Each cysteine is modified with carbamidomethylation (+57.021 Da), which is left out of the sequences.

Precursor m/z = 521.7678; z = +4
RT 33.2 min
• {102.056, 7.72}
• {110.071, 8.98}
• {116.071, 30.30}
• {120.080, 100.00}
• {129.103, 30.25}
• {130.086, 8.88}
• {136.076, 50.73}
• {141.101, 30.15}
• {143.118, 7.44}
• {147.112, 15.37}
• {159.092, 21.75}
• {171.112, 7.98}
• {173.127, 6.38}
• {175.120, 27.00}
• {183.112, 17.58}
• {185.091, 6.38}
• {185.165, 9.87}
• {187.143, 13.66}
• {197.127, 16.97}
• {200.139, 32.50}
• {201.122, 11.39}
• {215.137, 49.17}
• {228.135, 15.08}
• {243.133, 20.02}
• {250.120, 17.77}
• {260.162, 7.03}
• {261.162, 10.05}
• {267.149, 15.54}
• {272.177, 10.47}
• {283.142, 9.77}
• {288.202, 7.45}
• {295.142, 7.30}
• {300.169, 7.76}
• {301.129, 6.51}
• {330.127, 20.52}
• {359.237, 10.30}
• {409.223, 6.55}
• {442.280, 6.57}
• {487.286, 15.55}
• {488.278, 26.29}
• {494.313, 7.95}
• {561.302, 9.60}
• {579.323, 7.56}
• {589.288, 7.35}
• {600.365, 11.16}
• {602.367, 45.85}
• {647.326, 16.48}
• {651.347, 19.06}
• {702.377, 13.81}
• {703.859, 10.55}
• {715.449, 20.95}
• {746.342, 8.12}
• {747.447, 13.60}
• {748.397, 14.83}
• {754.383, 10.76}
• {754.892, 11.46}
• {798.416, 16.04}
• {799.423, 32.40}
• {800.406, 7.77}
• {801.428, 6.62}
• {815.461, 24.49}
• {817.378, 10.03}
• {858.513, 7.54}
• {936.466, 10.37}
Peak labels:
- y1 +R, 175.120
- y4 +FKE, 579.323
- y7 +EEV, 936.466
- y9++ +GK, 561.302
- y11++ +GD, 647.326
- y12++ +L, 703.859
- y13++ +T, 754.383
- b2 +IW, 300.169
- a2, 272.177
- imm. E, 102.056
- imm. F, 120.080
- imm. Y, 136.076
- imm. W, 159.092
- y13++ 13C, 754.892
Candidate sequences:
1. IWNYTLGDGKEEVFKER (99%)
PTMs: none
Chemical formula: C95H142N24O29
Explained intensity: 28%
Observed mass: 2083.042 Da
Probably mixed in: M[Oxidation]REIAEAFLGSPVK, charge 3, m/z 521.95; its peaks: y1 147.112, y5 487.286, y6 600.365, b6 746.342, b7 817.378

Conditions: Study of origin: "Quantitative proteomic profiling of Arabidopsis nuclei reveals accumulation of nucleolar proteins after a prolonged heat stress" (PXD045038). The analysed material came from Arabidopsis thaliana. Sample conditions: strain: Col-0; material: seedling nuclei; time: 15-day-old seedlings; medium: MS medium with 1% sucrose; extract: nuclear protein extract. Digestion enzyme: trypsin. For these measurements the instrument was Q Exactive Plus.